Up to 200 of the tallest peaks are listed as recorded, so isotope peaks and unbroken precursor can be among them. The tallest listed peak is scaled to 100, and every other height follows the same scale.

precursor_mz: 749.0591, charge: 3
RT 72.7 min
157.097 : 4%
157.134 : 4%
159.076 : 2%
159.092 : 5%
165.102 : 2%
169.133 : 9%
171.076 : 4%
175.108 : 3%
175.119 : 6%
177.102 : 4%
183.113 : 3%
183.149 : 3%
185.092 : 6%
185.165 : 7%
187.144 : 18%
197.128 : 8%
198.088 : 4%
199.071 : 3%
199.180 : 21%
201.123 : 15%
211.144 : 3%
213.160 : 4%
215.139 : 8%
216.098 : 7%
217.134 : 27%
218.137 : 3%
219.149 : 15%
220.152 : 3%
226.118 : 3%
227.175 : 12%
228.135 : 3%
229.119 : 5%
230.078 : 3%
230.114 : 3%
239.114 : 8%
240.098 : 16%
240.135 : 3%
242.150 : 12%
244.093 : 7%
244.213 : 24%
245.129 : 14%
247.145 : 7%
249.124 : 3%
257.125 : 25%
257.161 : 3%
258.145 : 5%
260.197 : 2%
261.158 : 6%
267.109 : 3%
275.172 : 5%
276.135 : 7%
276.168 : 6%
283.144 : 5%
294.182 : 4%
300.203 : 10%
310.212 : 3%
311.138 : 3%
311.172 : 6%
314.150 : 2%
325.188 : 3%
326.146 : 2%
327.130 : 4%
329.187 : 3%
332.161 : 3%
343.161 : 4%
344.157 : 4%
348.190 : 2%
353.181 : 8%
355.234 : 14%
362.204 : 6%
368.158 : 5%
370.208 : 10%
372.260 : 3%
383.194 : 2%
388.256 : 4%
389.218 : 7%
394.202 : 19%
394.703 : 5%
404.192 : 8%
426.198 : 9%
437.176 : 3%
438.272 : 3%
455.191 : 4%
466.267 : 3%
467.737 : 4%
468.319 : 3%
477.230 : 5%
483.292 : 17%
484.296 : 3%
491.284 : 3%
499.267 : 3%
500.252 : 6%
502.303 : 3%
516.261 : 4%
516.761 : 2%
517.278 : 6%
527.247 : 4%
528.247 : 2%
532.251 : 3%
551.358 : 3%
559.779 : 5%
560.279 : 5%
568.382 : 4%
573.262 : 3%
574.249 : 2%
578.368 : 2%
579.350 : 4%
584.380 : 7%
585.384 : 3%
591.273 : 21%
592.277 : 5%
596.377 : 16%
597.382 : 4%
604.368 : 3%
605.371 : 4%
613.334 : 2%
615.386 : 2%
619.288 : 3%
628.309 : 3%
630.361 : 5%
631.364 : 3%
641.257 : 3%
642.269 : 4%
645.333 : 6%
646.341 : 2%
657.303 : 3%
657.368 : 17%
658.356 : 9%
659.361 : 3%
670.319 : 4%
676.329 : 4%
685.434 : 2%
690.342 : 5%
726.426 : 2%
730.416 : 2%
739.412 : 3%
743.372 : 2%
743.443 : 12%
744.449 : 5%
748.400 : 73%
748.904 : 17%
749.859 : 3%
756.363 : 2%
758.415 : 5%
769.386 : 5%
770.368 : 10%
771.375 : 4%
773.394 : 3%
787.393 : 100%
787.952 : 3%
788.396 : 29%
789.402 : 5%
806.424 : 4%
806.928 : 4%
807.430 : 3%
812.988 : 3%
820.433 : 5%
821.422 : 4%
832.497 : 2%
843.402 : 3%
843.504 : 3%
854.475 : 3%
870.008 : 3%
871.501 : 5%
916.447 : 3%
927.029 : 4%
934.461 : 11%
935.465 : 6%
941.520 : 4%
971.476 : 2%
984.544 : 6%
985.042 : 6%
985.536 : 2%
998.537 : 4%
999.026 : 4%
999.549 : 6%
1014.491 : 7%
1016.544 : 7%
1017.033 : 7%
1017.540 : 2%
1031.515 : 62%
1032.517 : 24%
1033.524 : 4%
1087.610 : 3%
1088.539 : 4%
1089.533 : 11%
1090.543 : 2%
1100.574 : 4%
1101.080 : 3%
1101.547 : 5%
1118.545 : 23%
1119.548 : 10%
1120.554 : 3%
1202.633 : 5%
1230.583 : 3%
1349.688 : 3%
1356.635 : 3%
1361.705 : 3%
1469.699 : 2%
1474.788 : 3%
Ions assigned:
ion	m/z
y(7)	787.393
y(9)	1031.515
y(7) isotope	788.396
internal PF-CO	217.134
internal QQ	257.125
y(9) isotope	1032.517
y(10)	1118.545
a(2)	199.180
y(5)	591.273
y(7)(2+)	394.202
b(4)	483.292
b(5)	596.377
b(3)	355.234
internal PF	245.129
internal LQ	242.150
b(2)	227.175
b(6)	743.443
y(8)	934.461
y(10) isotope	1119.548
y(7)-NH3	770.368
internal LQQ	370.208
internal PV-CO	169.133
internal PVND	426.198
internal PV	197.128
internal FQQ	404.192
internal FQ	276.135
internal QS	216.098
y(9)-NH3	1014.491
internal QLF	389.218
internal SP	185.092
y(2)	261.158
internal QQLF	517.278
y(8) isotope	935.465
y(3)	362.204
internal PVN	311.172
y(7)(2+) isotope	394.703
y(4)	477.230
y(7) 2nd isotope	789.402
y(7)-H2O	769.386
b(7)	871.501
y(5) isotope	592.277
y(6)	690.342
y(10)(2+)	559.779
y(10)(2+) isotope	560.279
b(6) isotope	744.449
b(5)-NH3	579.350
y(8)(2+)	467.737
internal PFPVND	670.319
a(5)	568.382
internal SP-CO	157.097
y(9)(2+)	516.261
internal QQS	344.157
internal PVNDT	527.247
internal QS-H2O	198.088
y(9) 2nd isotope	1033.524
y(7)-NH3 isotope	771.375
b(5) isotope	597.382
internal ND	230.078
y(4)-H2O(2+)	230.114
b(4)-NH3	466.267
a(7)	843.504
y(10) 2nd isotope	1120.554
y(8)-H2O	916.447
y(5)-H2O	573.262
internal PF-CO isotope	218.137
internal SPF	332.161
b(4) isotope	484.296
b(7)-NH3	854.475
internal FQQQ	532.251
internal QQS-H2O	326.146
b(5)-H2O	578.368
internal SPF-H2O	314.150
y(9)(2+) isotope	516.761
y(5)-NH3	574.249
b(6)-NH3	726.426
internal PVNDT isotope	528.247
Candidate: ILQQLFQQQSPFPVNDTNK 0.99
Calculated mass: 2244.1539 Da | Explained intensity: 53% | Cleavages seen: 15 of 18 | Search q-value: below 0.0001 | Source protein: Ras GTPase activating protein, putative (EHI_035800, C4LY07) | Residues: 409-427 | Measured neutral mass: 2244.155 Da | Order taken from the database: N18-K19

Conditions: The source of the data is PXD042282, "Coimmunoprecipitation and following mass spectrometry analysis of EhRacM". The sample was obtained from Entamoeba histolytica HM-1:IMSS. Experimental condition: strain: HM-1:IMSS; material: trophozoites; genotype: HA-EhRacM overexpression; treatment: DSP crosslinking; medium: BIS medium; extract: anti-HA co-immunoprecipitation eluate. Digestion protease: trypsin. Acquired on Orbitrap Fusion Lumos.